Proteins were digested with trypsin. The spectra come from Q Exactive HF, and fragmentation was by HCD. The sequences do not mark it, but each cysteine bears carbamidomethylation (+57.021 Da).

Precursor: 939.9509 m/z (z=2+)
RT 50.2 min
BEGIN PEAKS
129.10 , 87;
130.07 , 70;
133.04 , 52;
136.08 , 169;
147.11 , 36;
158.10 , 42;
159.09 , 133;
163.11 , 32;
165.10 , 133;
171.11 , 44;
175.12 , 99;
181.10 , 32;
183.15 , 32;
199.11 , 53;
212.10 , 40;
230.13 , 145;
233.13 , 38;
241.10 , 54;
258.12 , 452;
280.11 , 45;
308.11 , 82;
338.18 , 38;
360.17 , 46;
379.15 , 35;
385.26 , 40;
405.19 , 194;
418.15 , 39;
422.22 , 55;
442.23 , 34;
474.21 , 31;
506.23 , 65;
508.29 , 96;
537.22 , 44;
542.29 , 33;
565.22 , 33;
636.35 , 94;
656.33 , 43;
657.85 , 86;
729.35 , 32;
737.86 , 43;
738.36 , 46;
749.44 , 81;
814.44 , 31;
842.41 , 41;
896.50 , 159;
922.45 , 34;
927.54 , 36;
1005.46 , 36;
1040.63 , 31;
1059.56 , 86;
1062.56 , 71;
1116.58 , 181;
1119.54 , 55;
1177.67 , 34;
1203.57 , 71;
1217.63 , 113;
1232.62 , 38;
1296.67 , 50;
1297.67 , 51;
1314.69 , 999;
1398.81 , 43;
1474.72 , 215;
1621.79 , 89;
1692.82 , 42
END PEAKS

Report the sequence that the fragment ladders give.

The precursor at m/z 939.9509, charge 2+, has a neutral mass of 1877.887 Da.

Here is the y series, read from the C-terminus and starting from water plus a proton (19.018):
y1 175.12: +156.10 = R
y2 338.18: +163.06 = Y
y4 508.29: +170.11 = perhaps A + V, or G + L/I (order unknown)
y5 636.35: +128.06 = Q
y6 749.44: +113.09 = L/I
y7 896.50: +147.06 = F
y8 1059.56: +163.06 = Y
y9 1116.58: +57.02 = G
y10 1217.63: +101.05 = T
y11 1314.69: +97.06 = P
y12 1474.72: +160.03 = C(+57.02)
y13 1621.79: +147.07 = F
y14 1692.82: +71.03 = A
From the last y ion to the whole peptide (MH+): 186.07 = W

Take a proton (1.007) as the start and read the b series from the N-terminus:
b2 258.12: +257.11 = perhaps A + W, or E + Q (order unknown)
b3 405.19: +147.07 = F
b4 565.22: +160.03 = C(+57.02)

Result: WAFCPTGYFLQ{170.11}YR, incomplete where a mass is shown. Mass does not tell L from I, so L stands for either.

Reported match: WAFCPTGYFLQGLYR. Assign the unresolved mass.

170.11 = GL (calculated 170.106)
Its calculated mass is 1877.892 Da, and the precursor gives 1877.887.

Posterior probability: 0.99
Peak identities: y1 = 175.12, y2 = 338.18, y4 = 508.29, y5 = 636.35, y6 = 749.44, y7 = 896.50, y8 = 1059.56, y9 = 1116.58, y10 = 1217.63, y11 = 1314.69, y11^2 = 657.85, y12 = 1474.72, y12^2 = 737.86, y13 = 1621.79, y14 = 1692.82, b2 = 258.12, b3 = 405.19, b4 = 565.22, y11-18 = 1296.67, y11-17 = 1297.67, y12-17^2 = 729.35, a2 = 230.13, a4 = 537.22, int. GL = 171.11, int. PT-18 = 181.10, int. PT = 199.11, int. FC-28 = 280.11, int. FC = 308.11, int. AFC = 379.15, imm(C(cam)) = 133.04, imm(Y) = 136.08, imm(W) = 159.09, y12^2 iso1 = 738.36